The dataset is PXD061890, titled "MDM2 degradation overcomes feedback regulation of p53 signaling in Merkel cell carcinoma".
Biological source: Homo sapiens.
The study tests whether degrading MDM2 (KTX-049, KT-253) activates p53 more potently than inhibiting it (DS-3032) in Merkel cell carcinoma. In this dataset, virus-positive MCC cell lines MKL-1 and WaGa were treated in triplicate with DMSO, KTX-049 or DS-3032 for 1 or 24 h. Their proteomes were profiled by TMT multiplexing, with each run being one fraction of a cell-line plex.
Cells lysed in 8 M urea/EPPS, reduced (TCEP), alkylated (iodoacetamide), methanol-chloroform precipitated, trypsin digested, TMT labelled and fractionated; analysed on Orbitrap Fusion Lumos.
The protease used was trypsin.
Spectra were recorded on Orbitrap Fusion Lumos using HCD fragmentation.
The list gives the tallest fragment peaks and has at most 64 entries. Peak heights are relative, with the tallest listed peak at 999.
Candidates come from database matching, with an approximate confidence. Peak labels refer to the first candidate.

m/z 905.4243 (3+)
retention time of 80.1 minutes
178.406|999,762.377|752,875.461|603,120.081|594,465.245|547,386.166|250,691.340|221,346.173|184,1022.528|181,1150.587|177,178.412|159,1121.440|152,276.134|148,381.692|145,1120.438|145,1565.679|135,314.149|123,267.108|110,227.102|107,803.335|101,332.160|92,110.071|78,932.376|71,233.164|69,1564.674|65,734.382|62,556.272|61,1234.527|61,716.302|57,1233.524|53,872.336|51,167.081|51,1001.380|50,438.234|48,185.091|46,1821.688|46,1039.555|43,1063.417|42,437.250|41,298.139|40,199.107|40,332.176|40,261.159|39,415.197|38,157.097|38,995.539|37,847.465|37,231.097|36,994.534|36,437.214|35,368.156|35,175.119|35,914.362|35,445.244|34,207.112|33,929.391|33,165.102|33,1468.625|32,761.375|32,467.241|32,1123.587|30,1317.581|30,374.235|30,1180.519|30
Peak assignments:
| m/z | ion |
|---|---|
| 386.17 | y3 +HET |
| 556.27 | y5 +GI |
| 716.30 | y6 +C(+57.02) |
| 803.34 | y7 +S |
| 932.38 | y8 +E |
| 1063.42 | y9 +M |
| 1120.44 | y10 +G |
| 1233.52 | y11 +L |
| 1564.67 | y14 +PSF |
| 465.25 | b1 +(+304.21)-C(+57.02) |
| 691.34 | b3 +PE |
| 762.38 | b4 +A |
| 875.46 | b5 +L |
| 1022.53 | b6 +F |
| 1150.59 | b7 +Q |
| 231.10 | y2-H2O |
| 368.16 | y3-H2O |
| 914.36 | y8-H2O |
| 437.25 | a1 |
| 734.38 | a4 |
| 847.47 | a5 |
| 994.53 | a6 |
| 157.10 | PS-CO internal |
| 167.08 | PS-H2O internal |
| 185.09 | PS internal |
| 199.11 | PE-CO internal |
| 227.10 | PE internal |
| 233.16 | LF-CO internal |
| 261.16 | LF internal |
| 267.11 | HE internal |
| 276.13 | FQ internal |
| 298.14 | PEA internal |
| 314.15 | PSF-H2O internal |
| 332.16 | PSF internal |
| 437.21 | GIHE internal |
| 445.24 | PSFL internal |
| 110.07 | imm(H) |
| 120.08 | imm(F) |
| 995.54 | a6 13C |
| 1121.44 | y10 13C |
| 1234.53 | y11 13C |
Possible peptides: {"(+304.21)-C(+57.02)PEALFQPSFLGMESC(+57.02)GIHET": "99%"}
Share of listed intensity explained: 71%
Backbone bonds with an ion: 14 of 20
Termini: one end was not made by the enzyme
Stretches of unproven order: P2-E3, P8-F10, G17-I18, H19-T21